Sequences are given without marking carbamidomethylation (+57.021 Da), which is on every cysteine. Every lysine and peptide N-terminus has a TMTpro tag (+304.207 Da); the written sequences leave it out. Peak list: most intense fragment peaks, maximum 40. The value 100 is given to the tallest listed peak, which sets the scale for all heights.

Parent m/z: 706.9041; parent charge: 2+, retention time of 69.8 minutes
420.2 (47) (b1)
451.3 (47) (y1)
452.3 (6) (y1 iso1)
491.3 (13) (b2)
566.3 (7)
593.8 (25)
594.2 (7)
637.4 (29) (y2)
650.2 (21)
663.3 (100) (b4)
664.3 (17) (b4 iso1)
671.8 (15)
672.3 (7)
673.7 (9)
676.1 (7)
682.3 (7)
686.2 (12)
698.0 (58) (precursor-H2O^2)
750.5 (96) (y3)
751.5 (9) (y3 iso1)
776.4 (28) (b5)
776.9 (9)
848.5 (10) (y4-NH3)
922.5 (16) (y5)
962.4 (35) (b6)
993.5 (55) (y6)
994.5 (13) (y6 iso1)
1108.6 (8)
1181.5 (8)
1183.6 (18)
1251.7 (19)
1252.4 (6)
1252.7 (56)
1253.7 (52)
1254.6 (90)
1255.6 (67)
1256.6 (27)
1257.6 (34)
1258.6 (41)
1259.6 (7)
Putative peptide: DAGDLWK
Match confidence: near certain
Calculated mass: 1411.7957 Da | Precursor error: -1.4 ppm | Cleavages seen: 5 of 6 | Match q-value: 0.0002 | Measured neutral mass: 1411.794 Da

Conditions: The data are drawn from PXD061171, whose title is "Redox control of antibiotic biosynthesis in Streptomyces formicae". This sample is of Streptomyces formicae origin. Experimental condition: material: whole-cell biomass; medium: SFM agar; time: 5 days growth. Protein digestion was performed with trypsin. Precursors were fragmented using CID; instrument: Orbitrap Eclipse. Fragment tolerance: 0.5 m/z.